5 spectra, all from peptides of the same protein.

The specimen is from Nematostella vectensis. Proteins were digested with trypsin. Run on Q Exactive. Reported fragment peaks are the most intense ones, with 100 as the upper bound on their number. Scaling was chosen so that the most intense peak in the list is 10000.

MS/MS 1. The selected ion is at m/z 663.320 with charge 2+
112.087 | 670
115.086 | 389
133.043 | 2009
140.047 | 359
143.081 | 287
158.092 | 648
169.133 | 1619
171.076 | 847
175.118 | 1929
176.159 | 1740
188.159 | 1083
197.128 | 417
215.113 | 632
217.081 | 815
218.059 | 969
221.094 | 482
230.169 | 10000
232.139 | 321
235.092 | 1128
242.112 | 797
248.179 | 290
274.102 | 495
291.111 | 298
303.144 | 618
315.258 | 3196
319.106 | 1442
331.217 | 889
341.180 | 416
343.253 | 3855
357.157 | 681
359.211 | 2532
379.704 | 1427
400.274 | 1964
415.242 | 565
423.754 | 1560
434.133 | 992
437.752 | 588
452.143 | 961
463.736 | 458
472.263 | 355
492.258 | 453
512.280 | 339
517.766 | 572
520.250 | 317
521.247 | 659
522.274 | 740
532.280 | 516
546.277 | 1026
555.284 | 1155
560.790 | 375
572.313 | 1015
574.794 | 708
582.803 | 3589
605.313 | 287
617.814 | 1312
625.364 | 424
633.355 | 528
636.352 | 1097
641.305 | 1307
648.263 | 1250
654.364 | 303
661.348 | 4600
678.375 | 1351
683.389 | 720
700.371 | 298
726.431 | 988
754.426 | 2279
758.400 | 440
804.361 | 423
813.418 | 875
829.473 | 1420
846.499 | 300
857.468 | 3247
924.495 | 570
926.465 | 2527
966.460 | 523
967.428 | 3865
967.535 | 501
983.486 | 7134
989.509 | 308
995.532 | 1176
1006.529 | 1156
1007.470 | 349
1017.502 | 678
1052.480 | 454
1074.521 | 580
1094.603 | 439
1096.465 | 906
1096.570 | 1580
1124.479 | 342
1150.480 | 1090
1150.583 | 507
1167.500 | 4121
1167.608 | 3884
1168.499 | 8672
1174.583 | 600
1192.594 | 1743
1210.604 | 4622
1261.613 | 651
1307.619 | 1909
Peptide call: [TMT6plex]-EYRPVC[Carbamidomethyl]GTD (99%)
Assigned peaks:
m/z 112.087: imm(R-NH3)
m/z 133.043: imm(C(cam))
m/z 217.081: y2-H2O
m/z 230.169: cleaved tag
m/z 235.092: y2
m/z 274.102: y3-H2O
m/z 319.106: internal C[Carbamidomethyl]GT
m/z 331.217: a1
m/z 357.157: internal PVC[Carbamidomethyl]
m/z 359.211: b1
m/z 379.704: b4-NH3++
m/z 434.133: y4-H2O
m/z 437.752: b5++
m/z 452.143: y4
m/z 517.766: b6++
m/z 522.274: b2
m/z 546.277: b7++
m/z 648.263: y6
m/z 661.348: b3-NH3
m/z 678.375: b3
m/z 758.400: b4-NH3
m/z 804.361: y7
m/z 857.468: b5-NH3
m/z 967.428: y8
m/z 1017.502: b6-NH3
m/z 1074.521: b7-NH3
m/z 1174.583: b8-H2O
m/z 1192.594: b8

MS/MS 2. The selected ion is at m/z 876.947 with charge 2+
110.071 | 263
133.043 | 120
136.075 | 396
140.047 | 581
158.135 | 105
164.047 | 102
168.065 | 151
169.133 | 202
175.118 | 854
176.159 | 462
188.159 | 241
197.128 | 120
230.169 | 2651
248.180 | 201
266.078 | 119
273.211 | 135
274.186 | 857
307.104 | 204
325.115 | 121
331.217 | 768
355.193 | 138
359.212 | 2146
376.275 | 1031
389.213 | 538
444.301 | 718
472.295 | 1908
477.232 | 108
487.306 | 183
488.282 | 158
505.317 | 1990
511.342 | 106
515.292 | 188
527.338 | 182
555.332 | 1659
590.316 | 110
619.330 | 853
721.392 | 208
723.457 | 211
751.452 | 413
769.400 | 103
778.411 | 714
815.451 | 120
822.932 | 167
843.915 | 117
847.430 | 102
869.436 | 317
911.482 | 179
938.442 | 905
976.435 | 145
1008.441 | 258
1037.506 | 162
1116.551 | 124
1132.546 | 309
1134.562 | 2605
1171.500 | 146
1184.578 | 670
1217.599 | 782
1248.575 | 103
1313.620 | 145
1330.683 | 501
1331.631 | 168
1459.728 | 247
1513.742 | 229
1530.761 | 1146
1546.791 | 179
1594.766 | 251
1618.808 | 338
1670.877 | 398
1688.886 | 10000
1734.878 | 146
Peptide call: [TMT6plex]-ELM[Oxidation]PVC[Carbamidomethyl]GTDQ[Deamidated]K[TMT6plex] (99%)
Assigned peaks:
m/z 133.043: imm(C(cam))
m/z 230.169: cleaved tag
m/z 331.217: a1
m/z 359.212: b1
m/z 376.275: y1
m/z 444.301: a2
m/z 472.295: b2
m/z 487.306: y2-H2O
m/z 505.317: y2
m/z 555.332: b3-CH4SO
m/z 619.330: b3
m/z 721.392: y4
m/z 751.452: b5-CH4SO
m/z 778.411: y5
m/z 815.451: b5
m/z 911.482: b6-CH4SO
m/z 938.442: y6
m/z 1037.506: y7
m/z 1116.551: y8-H2O
m/z 1134.562: y8
m/z 1184.578: b9-CH4SO
m/z 1217.599: y9-CH4SO
m/z 1248.575: b9
m/z 1313.620: b10-CH4SO
m/z 1330.683: y10-CH4SO

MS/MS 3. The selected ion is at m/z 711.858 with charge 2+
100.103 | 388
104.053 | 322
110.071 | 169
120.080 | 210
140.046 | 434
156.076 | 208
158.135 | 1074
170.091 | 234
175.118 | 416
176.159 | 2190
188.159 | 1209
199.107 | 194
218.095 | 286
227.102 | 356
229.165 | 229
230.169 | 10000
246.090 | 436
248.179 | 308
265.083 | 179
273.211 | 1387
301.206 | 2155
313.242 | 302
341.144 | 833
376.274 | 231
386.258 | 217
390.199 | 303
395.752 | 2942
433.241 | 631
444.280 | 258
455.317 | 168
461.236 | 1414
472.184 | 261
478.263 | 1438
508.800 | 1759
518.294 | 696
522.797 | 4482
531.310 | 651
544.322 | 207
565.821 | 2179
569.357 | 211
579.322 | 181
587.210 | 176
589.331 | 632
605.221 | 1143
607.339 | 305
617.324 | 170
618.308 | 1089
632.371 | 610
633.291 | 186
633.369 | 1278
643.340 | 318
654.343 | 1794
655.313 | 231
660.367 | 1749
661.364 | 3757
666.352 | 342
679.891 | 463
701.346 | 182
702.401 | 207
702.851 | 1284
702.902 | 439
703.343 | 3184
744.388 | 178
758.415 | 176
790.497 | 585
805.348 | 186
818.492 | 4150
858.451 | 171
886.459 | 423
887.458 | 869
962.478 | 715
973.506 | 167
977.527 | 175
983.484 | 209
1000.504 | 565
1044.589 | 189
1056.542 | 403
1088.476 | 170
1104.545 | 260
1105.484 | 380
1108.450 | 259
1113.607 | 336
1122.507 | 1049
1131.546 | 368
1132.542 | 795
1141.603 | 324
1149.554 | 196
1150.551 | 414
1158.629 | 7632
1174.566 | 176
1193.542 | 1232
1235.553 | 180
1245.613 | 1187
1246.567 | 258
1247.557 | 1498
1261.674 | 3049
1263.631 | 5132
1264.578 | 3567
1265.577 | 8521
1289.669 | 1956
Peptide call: [TMT6plex]-AC[Carbamidomethyl]K[TMT6plex]PENMD (99%)
Assigned peaks:
m/z 104.053: imm(M)
m/z 230.169: cleaved tag
m/z 265.083: y2
m/z 273.211: a1
m/z 301.206: b1
m/z 341.144: internal PEN
m/z 433.241: a2
m/z 461.236: b2
m/z 472.184: internal PENM
m/z 522.797: b5++
m/z 587.210: y5-H2O
m/z 605.221: y5
m/z 702.851: prec-H2O++
m/z 703.343: prec-NH3++
m/z 744.388: internal C[Carbamidomethyl]K[TMT6plex]PE
m/z 790.497: a3
m/z 818.492: b3
m/z 962.478: y6
m/z 1044.589: b5
m/z 1105.484: y7-NH3
m/z 1122.507: y7
m/z 1141.603: b6-NH3
m/z 1158.629: b6
m/z 1261.674: a7
m/z 1289.669: b7

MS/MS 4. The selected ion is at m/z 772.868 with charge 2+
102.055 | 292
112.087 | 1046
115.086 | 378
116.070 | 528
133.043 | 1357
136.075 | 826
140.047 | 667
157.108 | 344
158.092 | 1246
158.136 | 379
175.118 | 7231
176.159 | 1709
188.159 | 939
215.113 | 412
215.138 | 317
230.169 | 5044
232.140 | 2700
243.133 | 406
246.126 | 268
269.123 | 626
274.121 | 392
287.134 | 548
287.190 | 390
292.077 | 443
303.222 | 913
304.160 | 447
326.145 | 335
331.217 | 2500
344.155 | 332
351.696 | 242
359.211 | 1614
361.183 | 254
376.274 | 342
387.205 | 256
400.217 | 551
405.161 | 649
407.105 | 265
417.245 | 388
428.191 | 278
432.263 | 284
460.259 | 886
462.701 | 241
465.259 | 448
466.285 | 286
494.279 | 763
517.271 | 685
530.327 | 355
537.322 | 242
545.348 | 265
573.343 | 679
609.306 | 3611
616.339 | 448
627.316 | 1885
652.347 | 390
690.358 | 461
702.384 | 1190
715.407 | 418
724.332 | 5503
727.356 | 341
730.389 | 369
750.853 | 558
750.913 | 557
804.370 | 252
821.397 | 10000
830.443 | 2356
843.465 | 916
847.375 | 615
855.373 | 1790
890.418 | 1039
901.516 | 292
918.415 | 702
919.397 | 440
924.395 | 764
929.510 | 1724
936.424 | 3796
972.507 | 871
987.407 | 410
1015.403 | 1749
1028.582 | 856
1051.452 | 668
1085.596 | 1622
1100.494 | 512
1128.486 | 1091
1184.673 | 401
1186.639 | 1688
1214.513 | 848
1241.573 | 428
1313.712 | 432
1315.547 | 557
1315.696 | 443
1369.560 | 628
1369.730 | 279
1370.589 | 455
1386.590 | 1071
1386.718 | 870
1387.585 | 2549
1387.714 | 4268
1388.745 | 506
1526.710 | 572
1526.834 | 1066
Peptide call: [TMT6plex]-TYDN[Deamidated]MC[Carbamidomethyl]LLER (99%)
Assigned peaks:
m/z 102.055: imm(E)
m/z 112.087: imm(R-NH3)
m/z 133.043: imm(C(cam))
m/z 136.075: imm(Y)
m/z 157.108: y1-H2O
m/z 158.092: y1-NH3
m/z 175.118: y1
m/z 215.138: internal LE-CO
m/z 230.169: cleaved tag
m/z 243.133: internal LE
m/z 246.126: internal C[Carbamidomethyl]L-CO
m/z 274.121: internal C[Carbamidomethyl]L
m/z 287.134: y2-NH3
m/z 292.077: internal MC[Carbamidomethyl]
m/z 303.222: a1
m/z 304.160: y2
m/z 331.217: b1
m/z 387.205: internal C[Carbamidomethyl]LL
m/z 400.217: y3-NH3
m/z 405.161: internal MC[Carbamidomethyl]L
m/z 407.105: internal N[Deamidated]MC[Carbamidomethyl]
m/z 417.245: y3
m/z 466.285: a2
m/z 494.279: b2
m/z 530.327: y4
m/z 609.306: b3
m/z 690.358: y5
m/z 724.332: b4
m/z 804.370: y6-NH3
m/z 821.397: y6
m/z 855.373: b5
m/z 918.415: y7-H2O
m/z 919.397: y7-NH3
m/z 936.424: y7
m/z 987.407: a6
m/z 1015.403: b6
m/z 1051.452: y8
m/z 1100.494: a7
m/z 1128.486: b7
m/z 1214.513: y9
m/z 1241.573: b8

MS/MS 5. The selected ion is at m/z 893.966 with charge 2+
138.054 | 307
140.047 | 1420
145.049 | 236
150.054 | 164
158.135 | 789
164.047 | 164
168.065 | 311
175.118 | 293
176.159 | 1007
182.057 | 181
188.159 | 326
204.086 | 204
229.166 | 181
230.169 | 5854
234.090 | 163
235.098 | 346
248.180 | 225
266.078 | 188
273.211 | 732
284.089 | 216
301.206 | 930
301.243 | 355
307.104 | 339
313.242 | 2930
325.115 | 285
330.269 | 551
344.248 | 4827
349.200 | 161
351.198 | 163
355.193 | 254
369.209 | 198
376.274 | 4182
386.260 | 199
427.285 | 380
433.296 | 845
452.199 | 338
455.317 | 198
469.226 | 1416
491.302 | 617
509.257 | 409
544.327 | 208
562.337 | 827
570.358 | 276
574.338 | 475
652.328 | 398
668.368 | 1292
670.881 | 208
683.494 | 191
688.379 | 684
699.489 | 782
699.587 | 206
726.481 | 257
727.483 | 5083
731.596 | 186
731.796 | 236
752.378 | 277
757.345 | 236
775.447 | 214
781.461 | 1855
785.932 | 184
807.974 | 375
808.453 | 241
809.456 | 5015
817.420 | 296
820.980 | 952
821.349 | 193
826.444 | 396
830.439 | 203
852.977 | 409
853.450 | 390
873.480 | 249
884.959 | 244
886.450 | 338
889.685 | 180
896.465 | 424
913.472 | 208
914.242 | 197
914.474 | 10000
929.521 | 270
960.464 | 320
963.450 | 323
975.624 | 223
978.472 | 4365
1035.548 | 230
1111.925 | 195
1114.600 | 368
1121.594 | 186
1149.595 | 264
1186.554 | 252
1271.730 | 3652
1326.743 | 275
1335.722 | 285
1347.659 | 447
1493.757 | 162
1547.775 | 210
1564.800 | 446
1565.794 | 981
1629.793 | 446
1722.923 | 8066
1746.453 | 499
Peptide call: [TMT6plex]-AC[Trioxidation]K[TMT6plex]PENM[Oxidation]DK[TMT6plex] (90%)
Assigned peaks:
m/z 230.169: cleaved tag
m/z 273.211: a1
m/z 301.206: b1
m/z 376.274: y1
m/z 452.199: b2
m/z 491.302: y2
m/z 574.338: y3-CH4SO
m/z 668.368: y7++
m/z 688.379: y4-CH4SO
m/z 752.378: y4
m/z 781.461: a3
m/z 809.456: b3
m/z 817.420: y5-CH4SO
m/z 884.959: prec-H2O++
m/z 914.474: y6-CH4SO
m/z 960.464: y6-H2O
m/z 978.472: y6
m/z 1035.548: b5
m/z 1121.594: a6
m/z 1149.595: b6
m/z 1271.730: y7-CH4SO
m/z 1335.722: y7
m/z 1347.659: b8-CH4SO

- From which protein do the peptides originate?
  Kazal-like domain-containing protein (NEMVEDRAFT_v1g113651, A7SCV8).

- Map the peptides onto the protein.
  ELMPVCGTDQK (16-26), TYDNMCLLER (27-36), EYRPVCGTD (173-181), ACKPENMD (195-202), ACKPENMDK (195-203).

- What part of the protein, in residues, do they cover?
  39 of 244 residues (16%).